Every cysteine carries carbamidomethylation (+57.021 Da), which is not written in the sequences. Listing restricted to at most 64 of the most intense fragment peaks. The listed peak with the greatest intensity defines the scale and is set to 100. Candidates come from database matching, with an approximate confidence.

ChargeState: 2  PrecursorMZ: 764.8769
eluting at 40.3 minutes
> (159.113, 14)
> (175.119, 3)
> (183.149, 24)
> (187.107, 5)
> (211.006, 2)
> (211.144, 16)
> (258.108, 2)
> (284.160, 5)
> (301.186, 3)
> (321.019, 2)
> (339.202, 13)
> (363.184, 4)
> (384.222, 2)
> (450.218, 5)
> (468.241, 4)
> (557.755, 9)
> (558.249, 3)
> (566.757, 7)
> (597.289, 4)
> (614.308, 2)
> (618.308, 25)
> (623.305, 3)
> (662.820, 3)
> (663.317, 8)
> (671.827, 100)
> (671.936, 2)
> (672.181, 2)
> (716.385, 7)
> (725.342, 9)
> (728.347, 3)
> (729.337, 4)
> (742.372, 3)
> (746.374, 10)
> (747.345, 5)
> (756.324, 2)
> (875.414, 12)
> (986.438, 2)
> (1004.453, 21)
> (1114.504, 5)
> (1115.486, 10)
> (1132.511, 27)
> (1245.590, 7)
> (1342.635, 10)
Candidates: {"SVPIQEEQPASSEK": "99%"}
Molecular formula: C64H105N17O26 | Calculated monoisotopic mass: 1527.7417 Da | Mass error: -1.6 ppm | Cleavages seen: 9 of 13 | Protein match: Spermatogenesis associated, serine-rich 2 (Spats2, A0A8C2LTY8) | Position in protein: 112-125 | Organism: Cricetulus griseus
What each peak is:
159.11	a2+
183.15	internal PI-CO
187.11	b2+
211.14	internal PI
258.11	internal QE
284.16	b3+
339.20	internal PIQ
363.18	y3+
450.22	y4+
468.24	internal PIQE
557.76	y10-H2O++
558.25	y10-NH3++
566.76	y10++
597.29	internal PIQEE
618.31	y6+
623.31	y11++
662.82	y12-H2O++
663.32	y12-NH3++
671.83	y12++
725.34	internal PIQEEQ
728.35	y7-H2O+
729.34	y7-NH3+
746.37	y7+
875.41	y8+
986.44	y9-H2O+
1004.45	y9+
1114.50	y10-H2O+
1115.49	y10-NH3+
1132.51	y10+
1245.59	y11+
1342.64	y12+

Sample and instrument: This one is from Cricetulus griseus. Sample details: strain: CHO-K1 (monoclonal antibody producing); material: cells; medium: SFM-II; treatment: temperature shift to 31 °C. Digestion of the proteins employed trypsin. Fragmentation was carried out by HCD, with Orbitrap Eclipse as the instrument.